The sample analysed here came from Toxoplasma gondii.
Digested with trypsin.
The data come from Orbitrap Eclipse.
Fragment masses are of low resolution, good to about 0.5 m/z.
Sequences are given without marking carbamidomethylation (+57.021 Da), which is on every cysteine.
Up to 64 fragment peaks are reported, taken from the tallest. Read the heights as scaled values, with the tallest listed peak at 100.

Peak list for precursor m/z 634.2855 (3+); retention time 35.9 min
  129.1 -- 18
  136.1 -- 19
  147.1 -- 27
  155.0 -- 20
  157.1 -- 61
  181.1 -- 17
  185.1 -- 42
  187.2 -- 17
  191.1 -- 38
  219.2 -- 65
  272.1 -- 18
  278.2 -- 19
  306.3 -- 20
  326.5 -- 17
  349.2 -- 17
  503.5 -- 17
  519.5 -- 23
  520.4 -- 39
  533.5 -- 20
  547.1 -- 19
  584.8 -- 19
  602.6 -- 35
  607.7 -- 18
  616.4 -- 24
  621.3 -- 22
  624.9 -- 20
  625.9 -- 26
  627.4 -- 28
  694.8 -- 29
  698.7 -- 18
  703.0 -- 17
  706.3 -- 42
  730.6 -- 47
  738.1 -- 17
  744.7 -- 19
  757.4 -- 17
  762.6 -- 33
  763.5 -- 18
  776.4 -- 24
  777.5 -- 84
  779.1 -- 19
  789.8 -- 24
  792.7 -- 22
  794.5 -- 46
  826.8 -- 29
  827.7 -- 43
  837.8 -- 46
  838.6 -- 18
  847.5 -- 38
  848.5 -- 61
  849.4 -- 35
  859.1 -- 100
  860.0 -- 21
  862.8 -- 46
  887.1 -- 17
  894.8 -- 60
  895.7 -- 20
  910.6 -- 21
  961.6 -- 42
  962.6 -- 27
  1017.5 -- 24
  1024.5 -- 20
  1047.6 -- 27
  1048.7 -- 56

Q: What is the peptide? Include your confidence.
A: LAEQAERYDEM(ox)AEAMK
Assignment confidence: secure

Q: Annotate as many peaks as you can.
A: y1-H2O+ at 129.1, Y immonium at 136.1, y1+ at 147.1, a2+ at 157.1, b2+ at 185.1, y2+ at 278.2, y3+ at 349.2, y11++ at 694.8, y12++ at 730.6, y13++ at 794.5, y14++ at 859.1, y15++ at 894.8, b8+ at 961.6, b8+ isotope at 962.6

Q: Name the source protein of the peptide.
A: 14-3-3 protein (TGME49_263090, A0A125YLJ4), residues 75 to 90.

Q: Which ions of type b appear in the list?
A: b2 and b8.